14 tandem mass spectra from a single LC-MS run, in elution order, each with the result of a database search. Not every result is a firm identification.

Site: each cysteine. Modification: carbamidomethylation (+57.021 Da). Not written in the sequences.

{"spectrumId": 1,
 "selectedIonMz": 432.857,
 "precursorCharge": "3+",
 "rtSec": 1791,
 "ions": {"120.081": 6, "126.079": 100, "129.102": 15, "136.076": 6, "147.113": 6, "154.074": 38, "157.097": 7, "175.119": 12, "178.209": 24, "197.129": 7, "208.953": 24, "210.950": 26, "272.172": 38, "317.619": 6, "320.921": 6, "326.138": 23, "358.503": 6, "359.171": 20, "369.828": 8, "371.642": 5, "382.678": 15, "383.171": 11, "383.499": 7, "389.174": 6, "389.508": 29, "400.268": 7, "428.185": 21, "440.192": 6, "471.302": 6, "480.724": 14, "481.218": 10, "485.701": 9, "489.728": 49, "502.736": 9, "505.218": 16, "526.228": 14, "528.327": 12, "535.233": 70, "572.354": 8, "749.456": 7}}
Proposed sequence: not identified

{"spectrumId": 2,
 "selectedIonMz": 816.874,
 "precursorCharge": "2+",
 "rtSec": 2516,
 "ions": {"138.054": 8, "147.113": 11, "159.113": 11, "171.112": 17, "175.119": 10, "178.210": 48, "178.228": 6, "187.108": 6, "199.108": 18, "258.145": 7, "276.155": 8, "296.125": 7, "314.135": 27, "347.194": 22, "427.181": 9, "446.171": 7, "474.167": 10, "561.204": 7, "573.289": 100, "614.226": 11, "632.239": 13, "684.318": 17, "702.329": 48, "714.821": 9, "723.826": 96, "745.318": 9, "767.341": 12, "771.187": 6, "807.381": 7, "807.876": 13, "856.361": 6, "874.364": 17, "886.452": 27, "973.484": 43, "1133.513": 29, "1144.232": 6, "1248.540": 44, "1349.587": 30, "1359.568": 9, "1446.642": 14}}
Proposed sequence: unknown

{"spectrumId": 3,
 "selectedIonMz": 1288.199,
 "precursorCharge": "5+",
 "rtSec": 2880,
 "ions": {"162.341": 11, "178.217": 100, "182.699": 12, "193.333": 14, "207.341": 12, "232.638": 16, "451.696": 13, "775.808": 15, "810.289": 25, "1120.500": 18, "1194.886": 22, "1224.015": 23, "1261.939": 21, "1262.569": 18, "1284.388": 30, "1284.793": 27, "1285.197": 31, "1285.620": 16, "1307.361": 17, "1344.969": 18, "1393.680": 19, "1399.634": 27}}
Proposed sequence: no confident match

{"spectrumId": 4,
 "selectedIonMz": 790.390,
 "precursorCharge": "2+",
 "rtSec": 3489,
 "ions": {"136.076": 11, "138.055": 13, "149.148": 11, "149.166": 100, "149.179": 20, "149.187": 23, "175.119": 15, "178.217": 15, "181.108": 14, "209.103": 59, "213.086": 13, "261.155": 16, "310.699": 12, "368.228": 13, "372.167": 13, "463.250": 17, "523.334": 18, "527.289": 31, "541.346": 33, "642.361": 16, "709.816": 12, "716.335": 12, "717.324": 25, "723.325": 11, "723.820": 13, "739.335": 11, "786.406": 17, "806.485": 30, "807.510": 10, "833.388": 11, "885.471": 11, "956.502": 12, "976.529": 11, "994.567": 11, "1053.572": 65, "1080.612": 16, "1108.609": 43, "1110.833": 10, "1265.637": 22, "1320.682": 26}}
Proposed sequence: unknown

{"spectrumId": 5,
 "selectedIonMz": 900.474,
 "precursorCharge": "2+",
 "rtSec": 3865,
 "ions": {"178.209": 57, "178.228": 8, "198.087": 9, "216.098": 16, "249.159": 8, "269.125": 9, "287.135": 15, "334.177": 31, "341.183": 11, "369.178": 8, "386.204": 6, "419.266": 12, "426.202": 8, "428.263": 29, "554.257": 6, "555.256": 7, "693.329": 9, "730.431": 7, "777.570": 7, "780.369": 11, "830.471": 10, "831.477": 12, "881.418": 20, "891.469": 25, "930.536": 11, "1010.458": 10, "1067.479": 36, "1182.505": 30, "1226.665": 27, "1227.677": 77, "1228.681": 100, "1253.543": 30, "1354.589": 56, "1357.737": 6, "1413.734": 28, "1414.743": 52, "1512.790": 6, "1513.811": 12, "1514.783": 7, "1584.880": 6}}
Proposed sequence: SAGASLRRYNEATLYK
Estimated confidence: 50%
Lower-ranked matches: none
Peak identities: b3-H2O at 198.087, b3 at 216.098, b4-H2O at 269.125, b4 at 287.135, precursor-H2O²⁺ at 891.469, y12 at 1513.811, y13 at 1584.880
Probable co-eluting peptide: LGYITADGETSGSITCR, charge 2, m/z 900.93; its peaks: b3 at 334.177, y7 at 780.369, y8 at 881.418, y9 at 1010.458, y10 at 1067.479, y11 at 1182.505, y12 at 1253.543, y13 at 1354.589

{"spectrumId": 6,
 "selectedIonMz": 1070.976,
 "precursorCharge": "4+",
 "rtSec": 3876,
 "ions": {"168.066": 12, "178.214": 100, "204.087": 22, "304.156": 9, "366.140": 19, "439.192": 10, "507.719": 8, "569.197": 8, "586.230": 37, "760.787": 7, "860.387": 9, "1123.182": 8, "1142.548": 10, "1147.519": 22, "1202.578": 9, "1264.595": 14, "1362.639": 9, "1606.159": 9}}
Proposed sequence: none found

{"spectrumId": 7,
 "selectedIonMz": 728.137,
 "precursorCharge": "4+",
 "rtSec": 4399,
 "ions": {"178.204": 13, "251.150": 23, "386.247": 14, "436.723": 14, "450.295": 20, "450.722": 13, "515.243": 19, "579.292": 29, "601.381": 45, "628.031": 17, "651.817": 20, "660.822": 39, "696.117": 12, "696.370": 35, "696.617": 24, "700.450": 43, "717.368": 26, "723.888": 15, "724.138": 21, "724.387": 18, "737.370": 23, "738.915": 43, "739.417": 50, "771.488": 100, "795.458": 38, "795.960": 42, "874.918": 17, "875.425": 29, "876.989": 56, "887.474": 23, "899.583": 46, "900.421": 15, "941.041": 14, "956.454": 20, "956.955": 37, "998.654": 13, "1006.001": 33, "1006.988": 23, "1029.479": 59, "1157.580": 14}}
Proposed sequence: no reliable match

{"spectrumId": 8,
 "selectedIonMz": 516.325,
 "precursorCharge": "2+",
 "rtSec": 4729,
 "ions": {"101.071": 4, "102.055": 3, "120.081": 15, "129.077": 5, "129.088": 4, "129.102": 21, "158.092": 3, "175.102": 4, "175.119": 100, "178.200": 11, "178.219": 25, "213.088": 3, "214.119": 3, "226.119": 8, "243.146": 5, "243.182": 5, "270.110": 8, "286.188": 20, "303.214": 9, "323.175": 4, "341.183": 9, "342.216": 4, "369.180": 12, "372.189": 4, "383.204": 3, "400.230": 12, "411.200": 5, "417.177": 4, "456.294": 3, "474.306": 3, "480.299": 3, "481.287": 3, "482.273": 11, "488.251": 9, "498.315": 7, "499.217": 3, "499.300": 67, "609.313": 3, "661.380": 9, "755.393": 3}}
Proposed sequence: no confident match

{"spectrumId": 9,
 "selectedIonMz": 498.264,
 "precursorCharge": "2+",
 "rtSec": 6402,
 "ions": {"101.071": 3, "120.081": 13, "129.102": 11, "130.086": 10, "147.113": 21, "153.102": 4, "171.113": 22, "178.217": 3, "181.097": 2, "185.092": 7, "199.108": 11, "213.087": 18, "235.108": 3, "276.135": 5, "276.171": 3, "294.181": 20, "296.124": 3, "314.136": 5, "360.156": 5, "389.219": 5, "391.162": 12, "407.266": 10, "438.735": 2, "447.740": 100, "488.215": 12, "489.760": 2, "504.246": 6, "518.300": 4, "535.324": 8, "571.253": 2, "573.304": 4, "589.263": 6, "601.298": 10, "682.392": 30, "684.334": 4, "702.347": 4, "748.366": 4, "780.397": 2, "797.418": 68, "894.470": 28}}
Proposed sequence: SPFEQLFK
Estimated confidence: 25%
Lower-ranked matches: SPEFQFLK (25%); SPFEQFLK (15%)
Peak identities, assuming the first: imm. Q at 101.071, imm. F at 120.081, y1-H2O at 129.102, y1-NH3 at 130.086, y1 at 147.113, b2 at 185.092, y2-H2O at 276.171, y2 at 294.181, int. QLF at 389.219, y3 at 407.266, y4-NH3 at 518.300, y4 at 535.324, b5-H2O at 571.253, b5 at 589.263, b6-H2O at 684.334, b6 at 702.347

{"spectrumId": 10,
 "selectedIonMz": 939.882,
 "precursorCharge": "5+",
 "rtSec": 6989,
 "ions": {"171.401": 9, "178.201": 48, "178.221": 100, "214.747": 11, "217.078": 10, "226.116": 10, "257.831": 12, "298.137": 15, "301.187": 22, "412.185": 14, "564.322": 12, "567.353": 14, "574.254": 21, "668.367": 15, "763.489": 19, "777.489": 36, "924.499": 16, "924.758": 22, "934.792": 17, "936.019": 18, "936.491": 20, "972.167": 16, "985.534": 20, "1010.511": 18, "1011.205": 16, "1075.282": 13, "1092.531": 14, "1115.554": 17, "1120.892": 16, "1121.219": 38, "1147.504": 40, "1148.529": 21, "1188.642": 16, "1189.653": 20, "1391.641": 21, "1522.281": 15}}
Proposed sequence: not identified

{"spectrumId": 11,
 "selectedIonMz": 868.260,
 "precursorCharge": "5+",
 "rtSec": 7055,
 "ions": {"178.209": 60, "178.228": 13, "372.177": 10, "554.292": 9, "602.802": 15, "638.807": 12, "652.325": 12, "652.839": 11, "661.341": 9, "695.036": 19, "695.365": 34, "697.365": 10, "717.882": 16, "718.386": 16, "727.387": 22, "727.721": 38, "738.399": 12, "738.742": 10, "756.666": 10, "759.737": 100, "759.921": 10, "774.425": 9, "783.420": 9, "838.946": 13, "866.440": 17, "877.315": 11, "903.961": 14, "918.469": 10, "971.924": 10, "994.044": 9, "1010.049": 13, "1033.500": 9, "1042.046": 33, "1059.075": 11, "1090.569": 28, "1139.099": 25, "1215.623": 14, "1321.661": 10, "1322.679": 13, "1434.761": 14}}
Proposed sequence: no reliable match

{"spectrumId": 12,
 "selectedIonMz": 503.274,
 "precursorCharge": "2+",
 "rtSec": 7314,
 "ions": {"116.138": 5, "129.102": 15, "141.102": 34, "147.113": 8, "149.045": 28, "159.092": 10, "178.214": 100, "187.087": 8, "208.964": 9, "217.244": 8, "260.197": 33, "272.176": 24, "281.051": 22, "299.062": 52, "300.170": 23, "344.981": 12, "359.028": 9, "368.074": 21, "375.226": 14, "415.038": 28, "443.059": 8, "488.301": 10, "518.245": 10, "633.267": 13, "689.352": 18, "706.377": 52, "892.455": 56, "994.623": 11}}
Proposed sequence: CKTQDILK
Estimated confidence: 70%
Lower-ranked matches: none
Peak identities: y1-H2O at 129.102, y1 at 147.113, y2 at 260.197, y5-NH3²⁺ at 300.170, y4 at 488.301, b4 at 518.245, b5 at 633.267

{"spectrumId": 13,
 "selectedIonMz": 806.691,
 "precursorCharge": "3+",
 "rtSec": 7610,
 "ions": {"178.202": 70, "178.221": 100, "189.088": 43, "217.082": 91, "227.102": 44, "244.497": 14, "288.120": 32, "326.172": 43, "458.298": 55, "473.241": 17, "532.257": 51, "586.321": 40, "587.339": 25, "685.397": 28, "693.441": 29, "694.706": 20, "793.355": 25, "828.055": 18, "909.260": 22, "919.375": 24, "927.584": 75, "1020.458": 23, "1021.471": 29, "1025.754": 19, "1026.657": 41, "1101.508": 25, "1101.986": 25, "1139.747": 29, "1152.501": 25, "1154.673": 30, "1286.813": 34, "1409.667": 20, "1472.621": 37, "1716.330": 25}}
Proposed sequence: unassigned

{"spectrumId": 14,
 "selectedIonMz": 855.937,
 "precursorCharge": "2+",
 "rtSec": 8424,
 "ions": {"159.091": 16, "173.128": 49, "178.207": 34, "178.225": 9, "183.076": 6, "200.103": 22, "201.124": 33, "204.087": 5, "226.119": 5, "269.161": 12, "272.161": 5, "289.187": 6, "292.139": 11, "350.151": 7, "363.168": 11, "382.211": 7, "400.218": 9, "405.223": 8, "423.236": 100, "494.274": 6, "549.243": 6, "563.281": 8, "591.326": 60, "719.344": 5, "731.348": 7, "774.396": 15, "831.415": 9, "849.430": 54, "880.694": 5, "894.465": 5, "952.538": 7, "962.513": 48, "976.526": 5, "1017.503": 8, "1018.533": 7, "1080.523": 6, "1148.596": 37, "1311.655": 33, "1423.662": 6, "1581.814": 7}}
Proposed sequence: unidentified

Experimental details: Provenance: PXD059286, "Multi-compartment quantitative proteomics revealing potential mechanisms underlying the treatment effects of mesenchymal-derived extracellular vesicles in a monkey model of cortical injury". Sample origin: Macaca mulatta. Sample details: material: depleted plasma; health: cortical injury of primary motor cortex; time: 14 days after injury (before second infusion). Digestion protease: trypsin. Precursors were fragmented using HCD; instrument: Orbitrap Fusion Lumos.